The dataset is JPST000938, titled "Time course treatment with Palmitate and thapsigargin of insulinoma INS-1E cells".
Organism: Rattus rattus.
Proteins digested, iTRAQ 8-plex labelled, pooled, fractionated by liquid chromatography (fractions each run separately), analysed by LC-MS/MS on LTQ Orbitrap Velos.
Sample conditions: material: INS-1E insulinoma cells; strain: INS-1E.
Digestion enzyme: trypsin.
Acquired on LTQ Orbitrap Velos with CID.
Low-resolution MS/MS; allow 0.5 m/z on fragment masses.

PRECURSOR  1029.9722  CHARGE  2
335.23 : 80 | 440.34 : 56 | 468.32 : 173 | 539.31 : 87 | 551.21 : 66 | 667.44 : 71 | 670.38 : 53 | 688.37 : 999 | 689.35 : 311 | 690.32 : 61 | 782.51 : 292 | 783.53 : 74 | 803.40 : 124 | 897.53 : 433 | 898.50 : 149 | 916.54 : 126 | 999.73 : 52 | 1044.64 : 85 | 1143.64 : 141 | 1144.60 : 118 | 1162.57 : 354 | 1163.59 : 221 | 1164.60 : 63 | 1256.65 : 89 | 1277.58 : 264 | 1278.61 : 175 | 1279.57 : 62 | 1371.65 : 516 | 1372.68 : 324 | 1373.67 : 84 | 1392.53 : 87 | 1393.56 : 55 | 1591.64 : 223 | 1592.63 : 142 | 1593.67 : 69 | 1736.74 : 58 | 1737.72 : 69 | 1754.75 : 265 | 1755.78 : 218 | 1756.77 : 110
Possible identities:
1. (+304.21)-YAQDDFVLDHSEC(+57.02)R: 0.99
Mods: an iTRAQ 8-plex tag on the N-terminus and carbamidomethylation on C13 | Formula: C81[13C]7H131N24[15N]O30S | Calculated mass: 2057.9420 Da | Error: -5.9 ppm | Share of listed intensity explained: 82% | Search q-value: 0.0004 | Neutral mass: 2057.930 Da | Stretches of unproven order: S11-E12, C13-R14
Interpreted peaks: {"y2": 335.23, "a1": 440.34, "b1": 468.32, "b2": 539.31, "y4": 551.21, "b3": 667.44, "y5-H2O": 670.38, "y5": 688.37, "y5 isotope": 689.35, "b4": 782.51, "b4 isotope": 783.53, "y6": 803.40, "b5": 897.53, "b5 isotope": 898.50, "y7": 916.54, "b6": 1044.64, "b7": 1143.64, "y9": 1162.57, "y9 isotope": 1163.59, "b8": 1256.65, "y10": 1277.58, "y10 isotope": 1278.61, "b9": 1371.65, "b9 isotope": 1372.68, "y11": 1392.53, "y11 isotope": 1393.56, "y13": 1591.64, "y13 isotope": 1592.63}